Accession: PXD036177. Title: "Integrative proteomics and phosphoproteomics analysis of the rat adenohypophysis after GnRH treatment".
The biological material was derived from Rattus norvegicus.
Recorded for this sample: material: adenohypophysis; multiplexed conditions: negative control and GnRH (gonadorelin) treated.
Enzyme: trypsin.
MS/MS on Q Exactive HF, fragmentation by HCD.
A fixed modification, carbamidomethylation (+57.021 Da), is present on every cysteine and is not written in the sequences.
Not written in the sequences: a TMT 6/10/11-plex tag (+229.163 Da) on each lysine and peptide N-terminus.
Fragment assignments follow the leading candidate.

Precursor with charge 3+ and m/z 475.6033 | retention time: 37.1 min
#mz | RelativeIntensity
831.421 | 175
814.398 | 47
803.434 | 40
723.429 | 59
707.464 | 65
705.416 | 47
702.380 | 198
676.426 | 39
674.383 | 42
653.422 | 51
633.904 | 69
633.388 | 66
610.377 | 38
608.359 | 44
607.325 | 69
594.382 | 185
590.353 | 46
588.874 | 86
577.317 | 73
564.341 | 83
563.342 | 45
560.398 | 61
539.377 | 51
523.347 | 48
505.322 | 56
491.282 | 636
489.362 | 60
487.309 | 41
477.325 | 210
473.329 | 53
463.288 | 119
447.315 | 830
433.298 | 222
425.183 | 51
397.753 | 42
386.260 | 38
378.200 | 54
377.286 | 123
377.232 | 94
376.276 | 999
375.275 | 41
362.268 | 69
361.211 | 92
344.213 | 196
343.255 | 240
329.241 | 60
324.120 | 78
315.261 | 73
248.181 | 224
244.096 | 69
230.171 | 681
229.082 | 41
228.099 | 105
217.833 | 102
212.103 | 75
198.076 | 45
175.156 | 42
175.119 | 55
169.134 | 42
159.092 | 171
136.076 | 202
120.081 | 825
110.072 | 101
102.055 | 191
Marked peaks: 376.276 -> y1; 447.315 -> y2; 594.382 -> y3; 723.429 -> y4; 344.213 -> b1; 491.282 -> b2; 702.380 -> b4; 831.421 -> b5; 705.416 -> y4-18; 814.398 -> b5-17; 463.288 -> a2; 674.383 -> a4; 212.103 -> internal PN; 102.055 -> E immonium; 120.081 -> F immonium; 230.171 -> intact tag
Candidate: NFPNEFAK
Confidence: 99%
Modified residues: only the fixed ones
Monoisotopic mass: 1423.7865 Da
Mass error: +1.1 ppm
Cleavages seen: 6 of 7
Observed mass: 1423.788 Da